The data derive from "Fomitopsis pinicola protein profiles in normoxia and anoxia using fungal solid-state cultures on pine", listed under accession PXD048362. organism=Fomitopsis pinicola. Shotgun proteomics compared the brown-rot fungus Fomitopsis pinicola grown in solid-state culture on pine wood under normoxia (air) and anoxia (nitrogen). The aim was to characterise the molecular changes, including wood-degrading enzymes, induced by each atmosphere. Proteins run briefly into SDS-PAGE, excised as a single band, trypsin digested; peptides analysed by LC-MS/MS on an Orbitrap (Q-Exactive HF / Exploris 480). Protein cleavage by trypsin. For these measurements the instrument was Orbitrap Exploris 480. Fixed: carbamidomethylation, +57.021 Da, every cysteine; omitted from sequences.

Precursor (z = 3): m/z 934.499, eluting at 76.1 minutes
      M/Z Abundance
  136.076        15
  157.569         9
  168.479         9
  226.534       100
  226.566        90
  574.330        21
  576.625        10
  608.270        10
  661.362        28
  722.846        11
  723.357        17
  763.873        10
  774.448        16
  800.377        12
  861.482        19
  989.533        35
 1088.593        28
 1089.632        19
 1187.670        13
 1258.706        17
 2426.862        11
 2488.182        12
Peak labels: 136.08: Imm-Y | 574.33: y6 | 661.36: y7 | 722.85: b14++ | 763.87: b15-NH3++ | 774.45: y8 | 861.48: y9 | 989.53: y10 | 1088.59: y11 | 1187.67: y12 | 1258.71: y13
Peptide matches: {"LAYGAESKPLNDNAVAVVQSISGTGALR": 0.90}
Modifications: none
Molecular formula: C121H201N35O41
Calculated mass: 2800.4719 Da
Bonds covered: 9 of 27
Source protein: Aspartate aminotransferase (FOMPIDRAFT_1021952, S8ELT9)
Residues: 104-131
Stretches of unproven order: L1-A14, G23-R28